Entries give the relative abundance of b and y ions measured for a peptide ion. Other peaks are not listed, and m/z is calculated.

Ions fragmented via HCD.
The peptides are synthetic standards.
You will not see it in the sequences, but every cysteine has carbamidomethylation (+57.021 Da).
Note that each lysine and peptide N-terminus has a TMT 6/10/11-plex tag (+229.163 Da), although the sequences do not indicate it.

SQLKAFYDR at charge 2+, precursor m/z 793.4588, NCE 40
175.119; 100.0 (y1)
445.261; 35.0 (b2)
706.403; 33.0 (b8(2+))
1411.799; 31.0 (b8)
558.345; 24.0 (b3)
317.202; 20.0 (b1)
915.603; 16.0 (b4)
671.315; 14.0 (y5)
567.358; 12.0 (b6(2+))
458.305; 11.0 (b4(2+))
493.824; 11.0 (b5(2+))
600.278; 9.0 (y4)
986.640; 8.0 (b5)
1141.657; 8.0 (y7)
290.146; 7.0 (y2)
453.209; 7.0 (y3)
1028.573; 6.0 (y6)
1133.708; 5.0 (b6)
1269.715; 5.0 (y8)
648.889; 3.0 (b7(2+))
1296.772; 3.0 (b7)
514.790; 2.0 (y6(2+))
571.332; 2.0 (y7(2+))

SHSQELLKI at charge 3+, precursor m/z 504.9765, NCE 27
399.701; 100.0 (b5(2+))
456.243; 71.4 (b6(2+))
489.360; 54.0 (y2)
602.444; 44.4 (y3)
335.180; 22.2 (b4(2+))
715.528; 19.0 (y4)
454.261; 12.7 (b2)
512.785; 12.7 (b7(2+))
844.570; 12.7 (y5)
541.293; 7.9 (b3)
798.394; 6.3 (b5)
669.352; 3.2 (b4)
132.102; 1.6 (y1)
227.634; 1.6 (b2(2+))
271.150; 1.6 (b3(2+))
911.478; 1.6 (b6)

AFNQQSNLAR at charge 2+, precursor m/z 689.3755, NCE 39
175.119; 100.0 (y1)
301.207; 78.0 (b1)
448.276; 34.0 (b2)
562.319; 30.0 (b3)
690.377; 27.0 (b4)
1019.511; 24.0 (b7)
1077.544; 24.0 (y9)
818.436; 16.0 (b5)
930.475; 15.0 (y8)
246.156; 14.0 (y2)
560.315; 13.0 (y5)
905.468; 13.0 (b6)
1203.632; 12.0 (b9)
359.240; 11.0 (y3)
688.374; 10.0 (y6)
816.432; 9.0 (y7)
1132.595; 7.0 (b8)